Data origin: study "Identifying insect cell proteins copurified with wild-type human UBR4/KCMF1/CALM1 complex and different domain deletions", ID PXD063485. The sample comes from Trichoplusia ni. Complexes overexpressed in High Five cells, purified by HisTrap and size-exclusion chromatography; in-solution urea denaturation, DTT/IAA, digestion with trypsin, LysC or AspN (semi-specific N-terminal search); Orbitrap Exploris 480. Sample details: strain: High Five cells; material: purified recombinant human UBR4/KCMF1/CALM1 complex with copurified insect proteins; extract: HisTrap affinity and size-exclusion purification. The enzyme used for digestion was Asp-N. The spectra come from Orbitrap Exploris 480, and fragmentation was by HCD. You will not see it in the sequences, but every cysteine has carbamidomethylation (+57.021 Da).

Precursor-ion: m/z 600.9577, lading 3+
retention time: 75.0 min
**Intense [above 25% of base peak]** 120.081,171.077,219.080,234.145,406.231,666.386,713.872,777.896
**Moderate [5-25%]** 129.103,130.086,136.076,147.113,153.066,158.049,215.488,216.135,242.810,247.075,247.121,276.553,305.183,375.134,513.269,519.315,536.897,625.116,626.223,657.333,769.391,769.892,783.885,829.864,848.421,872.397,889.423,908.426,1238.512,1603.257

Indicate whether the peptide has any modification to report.
No modification to report.

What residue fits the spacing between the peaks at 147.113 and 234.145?
The step is 87.032; serine (S) has residue mass 87.032 and matches it.

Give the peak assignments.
[(219.080, "a2+"), (713.872, "y13++"), (777.896, "y14++"), (234.145, "y2+"), (120.081, "imm F"), (406.231, "y4+"), (666.386, "y6+"), (247.075, "b2+"), (657.333, "y12++"), (305.183, "y3+"), (129.103, "y1-H2O+"), (147.113, "y1+"), (375.134, "b3+"), (519.315, "y5+"), (769.391, "y14-NH3++"), (130.086, "y1-NH3+"), (216.135, "y2-H2O+")]

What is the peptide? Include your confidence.
#1 DMQLSRDGTMFITASK (confident, 99%)